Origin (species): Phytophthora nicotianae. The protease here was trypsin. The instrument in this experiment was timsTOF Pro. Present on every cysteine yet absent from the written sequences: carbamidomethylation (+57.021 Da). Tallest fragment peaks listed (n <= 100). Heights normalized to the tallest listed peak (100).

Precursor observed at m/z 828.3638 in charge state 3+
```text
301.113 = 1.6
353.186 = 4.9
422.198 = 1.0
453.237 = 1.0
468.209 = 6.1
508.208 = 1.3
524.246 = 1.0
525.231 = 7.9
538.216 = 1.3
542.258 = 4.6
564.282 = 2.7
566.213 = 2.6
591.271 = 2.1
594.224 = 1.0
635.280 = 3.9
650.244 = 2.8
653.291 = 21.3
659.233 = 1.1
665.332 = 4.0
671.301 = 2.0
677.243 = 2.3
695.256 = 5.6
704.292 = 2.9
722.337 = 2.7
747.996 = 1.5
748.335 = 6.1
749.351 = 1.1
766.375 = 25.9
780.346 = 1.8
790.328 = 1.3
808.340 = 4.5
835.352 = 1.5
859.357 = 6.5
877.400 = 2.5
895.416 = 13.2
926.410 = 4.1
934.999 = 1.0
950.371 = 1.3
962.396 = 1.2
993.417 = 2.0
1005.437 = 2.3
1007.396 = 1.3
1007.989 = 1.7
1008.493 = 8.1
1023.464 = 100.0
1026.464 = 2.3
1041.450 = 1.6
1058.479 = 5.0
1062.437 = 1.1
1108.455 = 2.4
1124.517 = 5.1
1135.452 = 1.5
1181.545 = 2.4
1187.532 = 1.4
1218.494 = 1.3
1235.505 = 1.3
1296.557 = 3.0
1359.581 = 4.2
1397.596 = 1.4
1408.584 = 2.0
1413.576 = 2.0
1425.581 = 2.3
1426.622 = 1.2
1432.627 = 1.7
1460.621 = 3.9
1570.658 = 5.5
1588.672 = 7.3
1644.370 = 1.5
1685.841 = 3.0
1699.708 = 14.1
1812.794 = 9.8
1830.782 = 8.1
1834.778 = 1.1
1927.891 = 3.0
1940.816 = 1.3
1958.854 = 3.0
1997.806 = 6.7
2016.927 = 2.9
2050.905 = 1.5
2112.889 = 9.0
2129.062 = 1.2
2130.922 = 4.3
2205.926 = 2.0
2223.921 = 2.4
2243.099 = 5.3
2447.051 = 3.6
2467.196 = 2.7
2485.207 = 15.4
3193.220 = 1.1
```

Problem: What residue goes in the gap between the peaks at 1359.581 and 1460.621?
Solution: Gap 101.040: threonine (T), residue mass 101.048.

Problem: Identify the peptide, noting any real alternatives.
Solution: (-17.03)-QLQDGQIEYEDGTPCTTSQMAK, 99%

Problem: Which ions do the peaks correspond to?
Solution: 564.282 y5, 665.332 y6, 926.410 y8, 1023.464 y9, 1124.517 y10, 1181.545 y11, 591.271 y11^2, 1296.557 y12, 1425.581 y13, 1588.672 y14, 859.357 y15^2, 1830.782 y16, 1958.854 y17, 2130.922 y19, 353.186 b3, 468.209 b4, 525.231 b5, 653.291 b6, 766.375 b7, 895.416 b8, 1058.479 b9, 1187.532 b10, 1359.581 b12, 1460.621 b13, 1005.437 y9-18, 1408.584 y13-17, 704.292 y13-18^2, 1570.658 y14-18, 1812.794 y16-18, 1940.816 y17-18, 2112.889 y19-18, 508.208 b5-17, 635.280 b6-18, 749.351 b7-17, 877.400 b8-18, 1041.450 b9-17, 1699.708 b15-18, 1432.627 a13, 301.113 internal QDG

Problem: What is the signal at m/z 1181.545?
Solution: m/z 1181.545 is due to y11, that is, the last 11 residues (GTPCTTSQMAK), charge 1+.